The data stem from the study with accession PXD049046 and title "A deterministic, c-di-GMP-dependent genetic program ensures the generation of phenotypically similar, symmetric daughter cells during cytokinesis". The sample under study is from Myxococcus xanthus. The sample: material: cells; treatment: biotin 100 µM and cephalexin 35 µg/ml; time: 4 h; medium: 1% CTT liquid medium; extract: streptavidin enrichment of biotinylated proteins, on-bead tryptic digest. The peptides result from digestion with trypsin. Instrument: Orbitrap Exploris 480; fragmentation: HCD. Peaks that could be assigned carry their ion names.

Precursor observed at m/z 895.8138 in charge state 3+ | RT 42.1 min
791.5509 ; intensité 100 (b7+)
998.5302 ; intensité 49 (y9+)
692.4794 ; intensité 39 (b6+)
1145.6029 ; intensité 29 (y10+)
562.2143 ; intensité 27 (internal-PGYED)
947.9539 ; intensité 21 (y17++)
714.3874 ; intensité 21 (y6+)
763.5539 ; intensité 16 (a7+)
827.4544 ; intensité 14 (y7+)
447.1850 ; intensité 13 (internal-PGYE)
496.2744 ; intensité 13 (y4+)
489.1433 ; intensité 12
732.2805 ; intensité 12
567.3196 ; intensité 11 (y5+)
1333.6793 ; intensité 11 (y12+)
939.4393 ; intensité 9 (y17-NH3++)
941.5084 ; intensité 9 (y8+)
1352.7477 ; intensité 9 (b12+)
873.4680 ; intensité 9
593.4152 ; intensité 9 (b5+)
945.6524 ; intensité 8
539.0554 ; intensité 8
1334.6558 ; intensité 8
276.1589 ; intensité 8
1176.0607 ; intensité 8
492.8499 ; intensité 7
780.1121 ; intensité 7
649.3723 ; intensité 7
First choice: LRLPIVVPGYEDSTFGNIFASYVK
Probability: 0.90
Monoisotopic mass: 2684.4214 Da
Mass error: -0.7 ppm
Backbone bonds with an ion: 11 of 23
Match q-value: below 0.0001
Protein: Deoxyhypusine synthase family protein (MXAN_1678, Q1DBP3)
Location: 180-203
Organism: Myxococcus xanthus
Order taken from the database: L1-I5, P8-D12, S13-T14, S21-K24